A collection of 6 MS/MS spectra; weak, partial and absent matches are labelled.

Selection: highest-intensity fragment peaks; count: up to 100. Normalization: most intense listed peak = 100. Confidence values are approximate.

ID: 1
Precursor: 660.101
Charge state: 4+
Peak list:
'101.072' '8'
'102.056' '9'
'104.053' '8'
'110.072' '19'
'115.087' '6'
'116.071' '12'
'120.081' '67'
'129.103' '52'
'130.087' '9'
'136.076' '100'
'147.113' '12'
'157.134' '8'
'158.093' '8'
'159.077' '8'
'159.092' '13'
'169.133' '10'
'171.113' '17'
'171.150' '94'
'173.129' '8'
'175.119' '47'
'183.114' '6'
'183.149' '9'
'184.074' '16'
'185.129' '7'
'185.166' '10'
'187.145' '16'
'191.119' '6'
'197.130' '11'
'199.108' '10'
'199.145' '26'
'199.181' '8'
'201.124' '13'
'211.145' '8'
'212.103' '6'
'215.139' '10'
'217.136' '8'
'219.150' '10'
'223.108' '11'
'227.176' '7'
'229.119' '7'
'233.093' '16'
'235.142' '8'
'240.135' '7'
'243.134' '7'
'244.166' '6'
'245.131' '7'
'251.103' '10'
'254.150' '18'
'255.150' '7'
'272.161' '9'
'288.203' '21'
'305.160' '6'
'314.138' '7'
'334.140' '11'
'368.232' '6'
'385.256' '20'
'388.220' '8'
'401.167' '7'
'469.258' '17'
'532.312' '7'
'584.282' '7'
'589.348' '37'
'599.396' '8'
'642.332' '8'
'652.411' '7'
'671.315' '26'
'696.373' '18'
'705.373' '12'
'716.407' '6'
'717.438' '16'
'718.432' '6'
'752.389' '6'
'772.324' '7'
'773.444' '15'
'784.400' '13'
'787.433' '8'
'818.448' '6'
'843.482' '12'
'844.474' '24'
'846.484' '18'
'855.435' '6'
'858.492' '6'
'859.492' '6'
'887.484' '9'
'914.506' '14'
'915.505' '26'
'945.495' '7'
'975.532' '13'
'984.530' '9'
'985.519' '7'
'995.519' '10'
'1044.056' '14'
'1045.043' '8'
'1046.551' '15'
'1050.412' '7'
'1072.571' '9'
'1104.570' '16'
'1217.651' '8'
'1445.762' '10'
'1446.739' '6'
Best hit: VVYSTPTDSLKDLLEEEKGFPIR at M+1, confident
Formula: C119H190N28O39
Matched intensity: 52%
What each peak is: 102.06 = imm(E), 120.08 = imm(F), 136.08 = imm(Y), 158.09 = y1-NH3, 171.11 = internal TP-CO, 171.15 = a2, 173.13 = internal SL-CO, 175.12 = y1, 183.11 = internal SL-H2O, 183.15 = internal PI-CO, 199.11 = internal TP, 199.15 = b2, 199.18 = internal LL-CO, 201.12 = internal SL, 211.15 = internal PI, 215.14 = internal LE-CO, 223.11 = internal YS-CO, 227.18 = internal LL, 229.12 = internal DL, 233.09 = internal YS-H2O, 243.13 = internal LE, 245.13 = internal FP, 251.10 = internal YS, 288.20 = y2, 368.23 = y3-NH3, 385.26 = y3, 401.17 = internal PTDS, 589.35 = y5, 696.37 = y18+++, 717.44 = y6, 787.43 = y13++, 846.48 = y7, 887.48 = y15++, 975.53 = y8, 1044.06 = y18++, 1104.57 = y9, 1217.65 = y10, 1445.76 = y12

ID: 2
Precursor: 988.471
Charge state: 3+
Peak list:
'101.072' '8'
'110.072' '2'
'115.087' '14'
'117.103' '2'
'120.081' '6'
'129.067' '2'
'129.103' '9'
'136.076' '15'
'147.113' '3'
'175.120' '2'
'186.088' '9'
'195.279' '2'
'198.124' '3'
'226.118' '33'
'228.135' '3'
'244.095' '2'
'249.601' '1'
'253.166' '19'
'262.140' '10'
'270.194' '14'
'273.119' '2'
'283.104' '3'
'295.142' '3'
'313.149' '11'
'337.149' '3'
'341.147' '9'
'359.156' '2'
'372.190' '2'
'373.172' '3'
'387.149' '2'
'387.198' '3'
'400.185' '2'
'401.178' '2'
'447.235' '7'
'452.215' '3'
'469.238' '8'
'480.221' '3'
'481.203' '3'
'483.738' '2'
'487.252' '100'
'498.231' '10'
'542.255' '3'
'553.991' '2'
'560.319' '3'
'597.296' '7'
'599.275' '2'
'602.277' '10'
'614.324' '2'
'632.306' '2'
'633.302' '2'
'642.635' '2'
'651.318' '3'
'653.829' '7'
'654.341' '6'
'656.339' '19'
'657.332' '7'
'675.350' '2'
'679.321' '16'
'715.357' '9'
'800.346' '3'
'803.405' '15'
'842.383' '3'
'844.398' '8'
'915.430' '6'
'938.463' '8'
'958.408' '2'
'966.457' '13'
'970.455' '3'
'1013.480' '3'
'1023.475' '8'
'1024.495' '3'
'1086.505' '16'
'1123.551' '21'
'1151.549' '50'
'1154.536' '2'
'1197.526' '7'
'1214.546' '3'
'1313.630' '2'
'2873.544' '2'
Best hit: IRPSSDFYGQPQSGQVQGNAELDPQDK at M+2, likely; IRPSSDFYGQPQ[Deamidated]SGQVQGNAELDPQDK at M+1, unlikely; IRPSSDFYGQPQSGQ[Deamidated]VQGNAELDPQDK at M+1, unlikely
The extra dalton could be deamidation or an isotope peak.
What each peak is under the best match: 101.07 = imm(Q), 120.08 = imm(F), 129.10 = y1-H2O, 136.08 = imm(Y), 147.11 = y1, 175.12 = b3-H2O++, 186.09 = internal GQ, 198.12 = internal QP-CO, 226.12 = internal QP, 228.14 = internal QV, 244.10 = internal QD, 253.17 = b2-NH3, 262.14 = y2, 270.19 = b2, 273.12 = internal QSG, 295.14 = internal PQS-H2O, 313.15 = internal PQS, 341.15 = internal DPQ, 372.19 = y3-H2O, 373.17 = y3-NH3, 387.15 = internal PSSD, 401.18 = internal QSGQ, 469.24 = y4-H2O, 483.74 = b8++, 487.25 = y4, 498.23 = internal PQSGQ, 597.30 = internal PQSGQV, 599.28 = y11-NH3++, 602.28 = y5, 656.34 = b6, 657.33 = y12++, 715.36 = y6, 803.41 = b7, 844.40 = y7, 915.43 = y8, 938.46 = b17++, 966.46 = b8, 1023.48 = b9, 1086.51 = y10, 1123.55 = a10, 1151.55 = b10, 1197.53 = y11-NH3, 1214.55 = y11, 1313.63 = y12

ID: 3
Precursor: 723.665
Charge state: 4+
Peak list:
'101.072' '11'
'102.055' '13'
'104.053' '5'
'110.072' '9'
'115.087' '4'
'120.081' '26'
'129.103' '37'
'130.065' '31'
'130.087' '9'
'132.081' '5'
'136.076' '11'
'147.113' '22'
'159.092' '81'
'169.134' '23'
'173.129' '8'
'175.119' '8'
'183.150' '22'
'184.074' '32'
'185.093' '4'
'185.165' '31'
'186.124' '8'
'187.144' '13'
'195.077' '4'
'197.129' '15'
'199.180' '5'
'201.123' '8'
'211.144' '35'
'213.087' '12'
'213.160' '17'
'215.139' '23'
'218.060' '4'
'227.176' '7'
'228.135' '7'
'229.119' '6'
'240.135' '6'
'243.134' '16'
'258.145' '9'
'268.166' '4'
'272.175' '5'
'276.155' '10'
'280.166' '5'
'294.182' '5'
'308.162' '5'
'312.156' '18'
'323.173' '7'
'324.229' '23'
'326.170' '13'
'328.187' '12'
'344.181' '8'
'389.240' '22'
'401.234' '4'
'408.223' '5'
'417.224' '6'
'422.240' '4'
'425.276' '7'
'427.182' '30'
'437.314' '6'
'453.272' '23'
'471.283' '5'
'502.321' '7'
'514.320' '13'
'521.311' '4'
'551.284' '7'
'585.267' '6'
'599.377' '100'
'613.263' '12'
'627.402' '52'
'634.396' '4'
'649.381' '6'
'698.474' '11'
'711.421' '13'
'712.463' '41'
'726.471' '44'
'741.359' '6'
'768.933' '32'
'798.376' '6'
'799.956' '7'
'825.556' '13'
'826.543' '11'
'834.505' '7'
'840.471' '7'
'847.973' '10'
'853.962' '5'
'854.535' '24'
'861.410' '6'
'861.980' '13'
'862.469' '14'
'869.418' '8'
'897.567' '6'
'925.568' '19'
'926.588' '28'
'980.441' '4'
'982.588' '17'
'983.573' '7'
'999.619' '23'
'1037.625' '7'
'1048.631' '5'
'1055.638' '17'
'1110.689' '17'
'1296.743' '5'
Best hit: RIMLLVQAGKPVDDWIETLLPLLEK at M+1, confident
Formula: C134H224N32O36S
Matched intensity: 72%
What each peak is: 101.07 = imm(Q), 102.06 = imm(E), 104.05 = imm(M), 129.10 = y1-H2O, 130.09 = y1-NH3, 147.11 = y1, 159.09 = imm(W), 169.13 = internal PV-CO, 183.15 = internal LP-CO, 185.17 = internal LV-CO, 186.12 = internal GK, 187.14 = internal TL-CO, 197.13 = internal PV, 199.18 = internal LL-CO, 201.12 = b3++, 211.14 = internal LP, 213.16 = internal LV, 215.14 = internal TL, 227.18 = internal LL, 228.14 = internal VQ, 243.13 = internal IE, 258.15 = y2-H2O, 276.16 = y2, 312.16 = internal PVD, 324.23 = internal LLP, 326.17 = internal IET-H2O, 344.18 = internal IET, 389.24 = y3, 401.23 = b3, 425.28 = internal TLLP, 427.18 = internal PVDD, 437.31 = internal LLPL, 453.27 = internal PLLE, 502.32 = y4, 514.32 = b4, 599.38 = y5, 613.26 = internal PVDDW, 627.40 = b5, 698.47 = a6, 711.42 = b13++, 712.46 = y6, 726.47 = b6, 768.93 = b14++, 854.54 = b7, 861.98 = b15++, 897.57 = a8, 925.57 = b8, 926.59 = y8, 982.59 = b9, 1037.63 = y9-H2O, 1055.64 = y9, 1110.69 = b10

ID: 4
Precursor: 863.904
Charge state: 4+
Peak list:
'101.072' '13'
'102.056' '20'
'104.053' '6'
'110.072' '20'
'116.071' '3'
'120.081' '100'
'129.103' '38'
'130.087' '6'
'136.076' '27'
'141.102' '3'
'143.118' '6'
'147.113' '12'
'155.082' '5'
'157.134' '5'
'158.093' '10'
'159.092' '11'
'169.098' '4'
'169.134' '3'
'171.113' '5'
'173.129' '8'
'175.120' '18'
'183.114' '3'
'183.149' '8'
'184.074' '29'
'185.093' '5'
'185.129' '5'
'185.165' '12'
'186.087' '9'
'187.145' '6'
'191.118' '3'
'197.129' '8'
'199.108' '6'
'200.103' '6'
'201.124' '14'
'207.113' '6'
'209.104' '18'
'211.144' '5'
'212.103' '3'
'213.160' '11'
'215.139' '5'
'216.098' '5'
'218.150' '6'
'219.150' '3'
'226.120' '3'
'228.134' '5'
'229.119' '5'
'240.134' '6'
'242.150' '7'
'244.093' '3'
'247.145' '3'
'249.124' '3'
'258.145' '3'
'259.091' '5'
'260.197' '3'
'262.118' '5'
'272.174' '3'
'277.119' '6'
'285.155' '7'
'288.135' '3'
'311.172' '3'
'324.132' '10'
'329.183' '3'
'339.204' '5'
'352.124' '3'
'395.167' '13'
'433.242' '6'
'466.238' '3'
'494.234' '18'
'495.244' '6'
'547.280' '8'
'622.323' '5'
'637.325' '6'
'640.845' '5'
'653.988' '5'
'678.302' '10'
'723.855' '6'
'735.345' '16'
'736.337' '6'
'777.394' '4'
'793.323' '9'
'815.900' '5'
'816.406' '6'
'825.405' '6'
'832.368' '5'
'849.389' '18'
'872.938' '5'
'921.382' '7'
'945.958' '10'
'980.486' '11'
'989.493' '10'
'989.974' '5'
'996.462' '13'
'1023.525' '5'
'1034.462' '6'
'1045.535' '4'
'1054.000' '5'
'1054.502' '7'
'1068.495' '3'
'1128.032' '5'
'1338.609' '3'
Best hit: AHDAVKPVADSFAHTTLESFEEAFNGMNSQAK at M+3, probable
Formula: C150H225N41O51S
Matched intensity: 58%
What each peak is: 101.07 = imm(Q), 102.06 = imm(E), 104.05 = imm(M), 110.07 = imm(H), 120.08 = imm(F), 129.10 = y1-H2O, 130.09 = y1-NH3, 143.12 = internal AV-CO, 147.11 = y1, 169.13 = internal PV-CO, 171.11 = internal AV, 187.15 = internal TL-CO, 197.13 = internal PV, 200.10 = internal QA, 201.12 = y2-NH3, 209.10 = b2, 215.14 = internal TL, 216.10 = internal SQ, 218.15 = y2, 249.12 = internal FE-CO, 259.09 = internal EE, 262.12 = internal FN, 277.12 = internal FE, 324.13 = b3, 329.18 = y3-NH3, 395.17 = b4, 433.24 = y4, 466.24 = a5, 494.23 = b5, 547.28 = y5, 622.32 = b6, 723.86 = b14++, 735.35 = y7, 815.90 = b16-H2O++, 816.41 = b16-NH3++, 832.37 = y8-NH3, 849.39 = y8, 872.94 = b17-NH3++, 945.96 = b18++, 980.49 = b19-H2O++, 989.49 = b19++, 996.46 = y9, 1054.00 = b20-H2O++, 1054.50 = b20-NH3++

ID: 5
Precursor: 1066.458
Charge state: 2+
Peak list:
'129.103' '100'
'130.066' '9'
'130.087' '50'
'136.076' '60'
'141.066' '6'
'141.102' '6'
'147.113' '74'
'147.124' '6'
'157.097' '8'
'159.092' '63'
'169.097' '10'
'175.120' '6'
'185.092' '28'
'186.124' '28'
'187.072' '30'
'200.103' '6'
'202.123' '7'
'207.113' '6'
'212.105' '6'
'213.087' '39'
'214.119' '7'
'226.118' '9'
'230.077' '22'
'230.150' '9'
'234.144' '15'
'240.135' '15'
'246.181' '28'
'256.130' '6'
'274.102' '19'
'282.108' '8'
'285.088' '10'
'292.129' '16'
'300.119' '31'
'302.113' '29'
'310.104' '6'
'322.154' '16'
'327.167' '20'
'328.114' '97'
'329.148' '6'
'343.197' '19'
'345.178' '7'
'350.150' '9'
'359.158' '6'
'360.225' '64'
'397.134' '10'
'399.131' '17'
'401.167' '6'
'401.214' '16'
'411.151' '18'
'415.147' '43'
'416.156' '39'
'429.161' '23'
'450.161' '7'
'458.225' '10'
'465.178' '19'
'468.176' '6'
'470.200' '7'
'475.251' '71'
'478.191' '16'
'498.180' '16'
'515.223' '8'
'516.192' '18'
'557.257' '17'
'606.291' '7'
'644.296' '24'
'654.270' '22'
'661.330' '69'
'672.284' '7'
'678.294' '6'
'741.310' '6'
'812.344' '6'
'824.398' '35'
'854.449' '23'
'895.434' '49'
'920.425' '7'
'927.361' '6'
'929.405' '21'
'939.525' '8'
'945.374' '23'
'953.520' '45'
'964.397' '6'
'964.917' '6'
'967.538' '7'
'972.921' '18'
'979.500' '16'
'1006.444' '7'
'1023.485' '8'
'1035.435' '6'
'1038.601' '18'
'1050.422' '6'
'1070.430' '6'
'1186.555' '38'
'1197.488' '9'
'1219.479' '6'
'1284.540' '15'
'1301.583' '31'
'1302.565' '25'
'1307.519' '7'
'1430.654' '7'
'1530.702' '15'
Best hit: ADSPDDTKDYQAYWDNVK at M+1, confident
Formula: C93H131N23O35
Matched intensity: 78%
What each peak is: 129.10 = y1-H2O, 130.09 = y1-NH3, 136.08 = imm(Y), 147.11 = y1, 157.10 = internal SP-CO, 159.09 = imm(W), 185.09 = internal SP, 186.12 = internal NV-CO, 187.07 = b2, 200.10 = internal QA, 213.09 = internal PD, 214.12 = internal NV, 230.08 = internal DN, 230.15 = internal TK, 246.18 = y2, 274.10 = b3, 282.11 = internal DSP-H2O, 292.13 = internal YQ, 300.12 = internal DSP, 302.11 = internal WD, 322.15 = internal YW-CO, 327.17 = internal DTK-H2O, 328.11 = internal PDD, 329.15 = internal DNV, 343.20 = y3-NH3, 345.18 = internal DTK, 350.15 = internal YW, 360.23 = y3, 415.15 = internal DSPD, 416.16 = internal WDN, 429.16 = internal PDDT, 458.23 = y4-NH3, 465.18 = internal YWD, 468.18 = b5-H2O, 475.25 = y4, 478.19 = internal DYQA, 515.22 = internal WDNV, 557.26 = internal PDDTK, 644.30 = y5-NH3, 654.27 = b12++, 661.33 = y5, 672.28 = internal PDDTKD, 812.34 = b8-H2O, 824.40 = y6, 895.43 = y7, 920.43 = y15-H2O++, 927.36 = b9-H2O, 929.41 = y15++, 945.37 = b9, 972.92 = y16++, 1006.44 = y8-NH3, 1023.49 = y8, 1186.56 = y9, 1219.48 = b11-NH3, 1284.54 = y10-NH3, 1301.58 = y10, 1307.52 = b12, 1530.70 = y12

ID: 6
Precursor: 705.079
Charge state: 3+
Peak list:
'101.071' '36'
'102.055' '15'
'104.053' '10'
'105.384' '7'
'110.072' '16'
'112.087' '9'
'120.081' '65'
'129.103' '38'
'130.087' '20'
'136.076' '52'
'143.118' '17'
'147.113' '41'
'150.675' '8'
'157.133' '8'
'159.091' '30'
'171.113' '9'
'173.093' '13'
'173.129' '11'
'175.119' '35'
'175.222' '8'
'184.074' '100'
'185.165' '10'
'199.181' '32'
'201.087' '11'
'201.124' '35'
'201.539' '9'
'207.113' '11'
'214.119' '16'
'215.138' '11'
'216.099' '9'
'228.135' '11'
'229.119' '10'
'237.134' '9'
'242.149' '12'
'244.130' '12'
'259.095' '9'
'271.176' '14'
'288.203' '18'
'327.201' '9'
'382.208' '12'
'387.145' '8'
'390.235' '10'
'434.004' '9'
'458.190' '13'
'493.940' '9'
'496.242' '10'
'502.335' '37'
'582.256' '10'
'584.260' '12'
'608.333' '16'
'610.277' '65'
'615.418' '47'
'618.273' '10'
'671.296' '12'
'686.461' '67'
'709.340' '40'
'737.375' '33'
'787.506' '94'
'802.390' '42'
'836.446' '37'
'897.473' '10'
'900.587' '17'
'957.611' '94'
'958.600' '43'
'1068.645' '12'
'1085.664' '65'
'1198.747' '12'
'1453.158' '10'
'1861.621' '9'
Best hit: ISSETAAAALLQGLTALTLVR[Methyl], possible
What each peak is: 101.07 = imm(Q), 102.06 = imm(E), 173.13 = a2, 201.12 = b2, 214.12 = internal AAA, 244.13 = internal TAA, 271.18 = y2-NH3, 288.20 = y2, 327.20 = internal AAAL, 502.34 = y4, 615.42 = y5, 686.46 = y6, 787.51 = y7, 802.39 = b9, 897.47 = b10-H2O, 900.59 = y8, 957.61 = y9, 1068.65 = y10-NH3, 1085.66 = y10, 1198.75 = y11

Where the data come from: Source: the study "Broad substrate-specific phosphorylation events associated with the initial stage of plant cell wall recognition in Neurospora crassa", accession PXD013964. Organism(s): Neurospora crassa. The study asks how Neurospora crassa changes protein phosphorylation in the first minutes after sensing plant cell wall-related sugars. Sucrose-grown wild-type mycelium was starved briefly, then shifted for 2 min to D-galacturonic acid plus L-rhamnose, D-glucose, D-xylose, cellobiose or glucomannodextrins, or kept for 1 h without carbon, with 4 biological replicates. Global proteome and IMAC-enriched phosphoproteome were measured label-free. The sample: strain: FGSC 2489; genotype: wild type; medium: Vogel's salts, pre-grown on 2% sucrose; treatment: D-galacturonic acid + L-rhamnose; dose: 1 mM each; time: 2 minute. Protease for the digest: trypsin. Analysis was carried out on Q Exactive.